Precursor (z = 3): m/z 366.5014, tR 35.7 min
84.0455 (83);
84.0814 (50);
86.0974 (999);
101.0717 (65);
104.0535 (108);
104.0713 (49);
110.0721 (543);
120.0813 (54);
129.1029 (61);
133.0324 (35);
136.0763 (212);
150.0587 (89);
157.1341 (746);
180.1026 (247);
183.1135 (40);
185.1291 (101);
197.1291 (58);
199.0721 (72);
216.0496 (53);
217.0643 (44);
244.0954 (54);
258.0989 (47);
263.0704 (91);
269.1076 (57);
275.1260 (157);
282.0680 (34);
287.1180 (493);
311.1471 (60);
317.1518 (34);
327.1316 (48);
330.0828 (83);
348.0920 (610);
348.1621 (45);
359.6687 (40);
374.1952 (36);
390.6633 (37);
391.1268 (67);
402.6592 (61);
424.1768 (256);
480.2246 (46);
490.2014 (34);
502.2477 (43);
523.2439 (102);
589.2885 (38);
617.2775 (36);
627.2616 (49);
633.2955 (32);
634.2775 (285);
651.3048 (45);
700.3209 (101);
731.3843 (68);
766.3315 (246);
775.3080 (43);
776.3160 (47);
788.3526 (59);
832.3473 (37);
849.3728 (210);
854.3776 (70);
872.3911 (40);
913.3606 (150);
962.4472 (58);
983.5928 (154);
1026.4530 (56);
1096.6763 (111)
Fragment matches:
86.0974,immonium L/I
157.1341,a2
110.0721,immonium H
287.1180,y2
634.2775,y5-NH3
424.1768,y3
766.3315,y6
849.3728,y7-CH4SO
275.1260,HH internal
913.3606,y7
104.0535,immonium M
523.2439,y4
185.1291,b2
263.0704,M(+15.99)D internal
150.0587,y1
84.0455,immonium Q-NH3
391.1268,M(+15.99)DQ internal
101.0717,immonium Q
962.4472,y8-CH4SO
269.1076,y2-H2O
1026.4530,y8
244.0954,DQ internal
480.2246,DQVH internal
651.3048,y5
374.1952,VHH internal
490.2014,M(+15.99)DQV internal
Likeliest peptide: ALM(+15.99)DQVHHM, 99%
Modified residues: oxidation on M3
Formula: C45H72N14O14S2
Share of listed intensity explained: 63%
Cleavages seen: 8 of 8
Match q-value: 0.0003
Protein match: S100P-binding protein (S100PBP, Q96BU1)
Organism: Homo sapiens
Observed mass: 1096.482 Da
Order taken from the database: none

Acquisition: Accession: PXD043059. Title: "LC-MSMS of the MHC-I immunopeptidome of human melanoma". Sample source (organism): Homo sapiens. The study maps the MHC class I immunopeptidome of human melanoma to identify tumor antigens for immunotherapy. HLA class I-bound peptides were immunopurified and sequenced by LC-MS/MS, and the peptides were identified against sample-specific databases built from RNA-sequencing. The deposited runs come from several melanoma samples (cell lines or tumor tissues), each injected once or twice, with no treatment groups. The sample: extract: MHC class I immunoprecipitated peptides. A protease was not used on the sample before the peptides were measured. Source instrument: orbitrap.